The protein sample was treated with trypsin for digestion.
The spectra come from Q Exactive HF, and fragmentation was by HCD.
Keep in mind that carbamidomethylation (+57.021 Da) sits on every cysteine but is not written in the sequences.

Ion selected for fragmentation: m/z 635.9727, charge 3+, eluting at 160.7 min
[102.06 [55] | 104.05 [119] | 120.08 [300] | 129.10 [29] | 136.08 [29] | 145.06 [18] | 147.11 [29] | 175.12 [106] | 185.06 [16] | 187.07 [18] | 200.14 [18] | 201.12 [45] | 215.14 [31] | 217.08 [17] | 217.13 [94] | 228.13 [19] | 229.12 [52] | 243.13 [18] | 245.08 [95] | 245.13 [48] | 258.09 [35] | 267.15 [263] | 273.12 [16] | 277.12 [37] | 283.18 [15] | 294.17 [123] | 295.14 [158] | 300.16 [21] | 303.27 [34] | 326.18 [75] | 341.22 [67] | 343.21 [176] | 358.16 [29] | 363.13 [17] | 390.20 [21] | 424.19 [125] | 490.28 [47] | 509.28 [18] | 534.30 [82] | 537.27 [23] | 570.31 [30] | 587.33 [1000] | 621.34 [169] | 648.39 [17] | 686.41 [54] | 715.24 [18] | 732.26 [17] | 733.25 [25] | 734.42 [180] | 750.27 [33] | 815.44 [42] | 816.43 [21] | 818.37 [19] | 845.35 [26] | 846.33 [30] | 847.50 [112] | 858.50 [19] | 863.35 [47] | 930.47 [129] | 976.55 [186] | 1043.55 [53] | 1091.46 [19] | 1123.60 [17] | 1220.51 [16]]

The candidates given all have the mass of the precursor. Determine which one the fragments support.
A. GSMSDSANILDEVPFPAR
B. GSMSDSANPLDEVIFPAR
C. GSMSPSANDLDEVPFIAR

A; GSMSDSANILDEVPFPAR. The b and y ions that match come to 15 for A, 6 for B and 3 for C.

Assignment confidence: 0.99
Marked peaks:
E immonium	102.06
M immonium	104.05
F immonium	120.08
b2+	145.06
y1+	175.12
internal NI-CO	200.14
internal LD-CO	201.12
internal DE-CO	217.08
internal PF-CO	217.13
internal NI	228.13
internal LD	229.12
internal DE	245.08
internal PF	245.13
b3-H2O+	258.09
internal SAN	273.12
y5++	294.17
y3-NH3+	326.18
internal NIL	341.22
y3+	343.21
internal LDE	358.16
b4+	363.13
y4+	490.28
y5-NH3+	570.31
y5+	587.33
y6+	686.41
b8-H2O+	732.26
b8-NH3+	733.25
b8+	750.27
y7+	815.44
b9-H2O+	845.35
b9-NH3+	846.33
b9+	863.35
y8+	930.47
y9+	1043.55
b11+	1091.46
b12+	1220.51
Apparently also in the isolation window: FFEILSPVYR (2+), giving b2+ 295.14, b3+ 424.19, y4+ 534.30, b4+ 537.27, y5+ 621.34, y6+ 734.42, y7+ 847.50, y8+ 976.55